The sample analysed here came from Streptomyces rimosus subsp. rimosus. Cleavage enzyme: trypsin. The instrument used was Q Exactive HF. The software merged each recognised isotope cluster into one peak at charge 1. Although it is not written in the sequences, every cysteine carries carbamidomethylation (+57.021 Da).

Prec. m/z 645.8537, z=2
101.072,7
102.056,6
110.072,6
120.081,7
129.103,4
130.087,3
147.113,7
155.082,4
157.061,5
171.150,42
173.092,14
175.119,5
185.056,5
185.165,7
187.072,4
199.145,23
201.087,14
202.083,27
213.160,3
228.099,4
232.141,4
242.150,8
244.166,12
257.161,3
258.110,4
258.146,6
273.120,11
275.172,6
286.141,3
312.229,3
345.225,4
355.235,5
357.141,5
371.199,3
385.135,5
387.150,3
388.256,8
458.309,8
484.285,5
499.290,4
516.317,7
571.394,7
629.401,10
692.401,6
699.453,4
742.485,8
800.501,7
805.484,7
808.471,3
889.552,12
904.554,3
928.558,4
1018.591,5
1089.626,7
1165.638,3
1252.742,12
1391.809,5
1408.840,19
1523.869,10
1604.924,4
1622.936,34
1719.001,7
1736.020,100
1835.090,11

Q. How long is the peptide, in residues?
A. Its length is 11 residues.

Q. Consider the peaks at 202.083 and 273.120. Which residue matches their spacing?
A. A residue mass of 71.037, that of alanine (A), matches the observed gap of 71.037.

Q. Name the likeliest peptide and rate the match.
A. SNAEFLLQIQK
Chance of being right: 99%

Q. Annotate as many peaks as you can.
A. 101.072 [Imm-Q] | 102.056 [Imm-E] | 120.081 [Imm-F] | 129.103 [y1-H2O+] | 130.087 [y1-NH3+] | 147.113 [y1+] | 185.056 [b2-NH3+] | 202.083 [b2+] | 257.161 [y2-H2O+] | 258.146 [y2-NH3+] | 273.120 [b3+] | 275.172 [y2+] | 355.235 [internal LLQ] | 385.135 [b4-NH3+] | 388.256 [y3+] | 499.290 [y4-NH3+] | 516.317 [y4+] | 629.401 [y5+] | 742.485 [y6+] | 889.552 [y7+] | 1018.591 [y8+] | 1089.626 [y9+]